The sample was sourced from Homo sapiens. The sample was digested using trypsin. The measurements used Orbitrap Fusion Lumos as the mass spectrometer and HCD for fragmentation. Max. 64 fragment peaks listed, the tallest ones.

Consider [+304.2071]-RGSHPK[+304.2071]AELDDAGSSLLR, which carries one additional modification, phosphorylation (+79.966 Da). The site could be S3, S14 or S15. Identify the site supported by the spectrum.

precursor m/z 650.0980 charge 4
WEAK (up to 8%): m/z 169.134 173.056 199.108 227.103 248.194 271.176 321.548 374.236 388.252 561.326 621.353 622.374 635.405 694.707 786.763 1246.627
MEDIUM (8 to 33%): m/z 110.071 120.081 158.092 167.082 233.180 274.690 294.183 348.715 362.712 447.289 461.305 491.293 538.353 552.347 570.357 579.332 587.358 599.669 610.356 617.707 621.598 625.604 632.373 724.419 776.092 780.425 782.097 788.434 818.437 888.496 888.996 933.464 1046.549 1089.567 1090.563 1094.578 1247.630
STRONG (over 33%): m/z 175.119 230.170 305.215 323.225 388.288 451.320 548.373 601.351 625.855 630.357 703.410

The modification is assigned to S3: [+304.2071]-RGS[+79.9663]HPK[+304.2071]AELDDAGSSLLR. Localization to S3 is in line with y7 at 703.410, y8 at 818.437 and y9 at 933.464; localization to S14 is not. The ion evidence from y7 at 703.410, y8 at 818.437 and y9 at 933.464 matches a modified S3 and not a modification on S15.

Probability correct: 99%
Marked peaks:
305.215,intact tag
175.119,y1
703.410,y7
362.712,b4-H3PO4++
818.437,y8
294.183,b3-H3PO4++
110.071,imm H
933.464,y9
632.373,y6
1046.549,y10
724.419,b4-H3PO4
587.358,b3-H3PO4
888.496,y14++
625.604,precursor-H3PO4++++
158.092,y1-NH3
271.176,y2-NH3
1246.627,y12